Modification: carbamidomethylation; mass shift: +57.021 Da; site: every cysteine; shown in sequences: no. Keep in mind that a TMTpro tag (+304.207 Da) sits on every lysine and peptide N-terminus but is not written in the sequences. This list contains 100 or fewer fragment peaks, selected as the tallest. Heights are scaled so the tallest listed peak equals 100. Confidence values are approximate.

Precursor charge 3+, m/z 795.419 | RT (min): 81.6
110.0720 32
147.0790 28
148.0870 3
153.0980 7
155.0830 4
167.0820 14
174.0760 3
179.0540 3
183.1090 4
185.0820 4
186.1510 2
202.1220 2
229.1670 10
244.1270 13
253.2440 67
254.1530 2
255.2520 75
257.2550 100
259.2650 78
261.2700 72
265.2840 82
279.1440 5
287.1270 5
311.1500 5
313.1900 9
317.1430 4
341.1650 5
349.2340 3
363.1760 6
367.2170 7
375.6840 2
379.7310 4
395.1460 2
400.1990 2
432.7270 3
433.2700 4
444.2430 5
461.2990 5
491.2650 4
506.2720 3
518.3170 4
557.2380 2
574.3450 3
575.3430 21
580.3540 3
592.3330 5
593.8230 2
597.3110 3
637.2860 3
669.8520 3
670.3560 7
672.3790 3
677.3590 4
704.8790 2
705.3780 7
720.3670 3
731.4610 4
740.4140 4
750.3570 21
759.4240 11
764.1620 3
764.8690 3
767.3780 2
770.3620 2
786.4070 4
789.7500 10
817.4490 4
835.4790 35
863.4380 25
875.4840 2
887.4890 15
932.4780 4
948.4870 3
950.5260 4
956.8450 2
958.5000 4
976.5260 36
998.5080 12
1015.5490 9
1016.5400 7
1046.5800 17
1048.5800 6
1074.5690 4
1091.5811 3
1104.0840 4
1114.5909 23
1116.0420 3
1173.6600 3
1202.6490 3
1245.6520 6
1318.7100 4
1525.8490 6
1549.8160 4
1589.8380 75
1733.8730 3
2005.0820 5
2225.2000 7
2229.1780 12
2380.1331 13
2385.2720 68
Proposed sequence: DNTDIIPQHPNPSAEK 0.90
Calculated monoisotopic mass: 2383.2629 Da; Matched intensity: 16%; Backbone bonds with an ion: 9 of 15; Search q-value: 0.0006; Neutral mass: 2383.235 Da; Stretches of unproven order: D1-T3, P7-Q8, P10-N11, P12-S13, E15-K16
Annotation:
- y2, 580.3540
- y5, 835.4790
- y7, 1046.5800
- y8^2, 592.3330
- y10^2, 704.8790
- y13^2, 875.4840
- b4, 750.3570
- b5, 863.4380
- b6, 976.5260
- b9^2, 669.8520
- b11, 1549.8160
- b13, 1733.8730
- b6-H2O, 958.5000
- prec-NH3^3, 789.7500
- imm(H), 110.0720

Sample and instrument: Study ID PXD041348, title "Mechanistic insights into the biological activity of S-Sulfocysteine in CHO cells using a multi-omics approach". The sample is from Cricetulus griseus. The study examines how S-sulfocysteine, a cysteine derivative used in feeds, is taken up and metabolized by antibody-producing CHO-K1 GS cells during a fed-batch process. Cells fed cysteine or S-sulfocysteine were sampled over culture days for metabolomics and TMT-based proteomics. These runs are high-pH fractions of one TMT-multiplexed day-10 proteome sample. Experimental condition: run type: fraction series; strain: CHO-K1 GS; material: cells; extract: tryptic peptides, high pH reversed-phase fraction; fraction: fraction 2. Digestion protease: trypsin. Measurements were performed with timsTOF Pro as the instrument.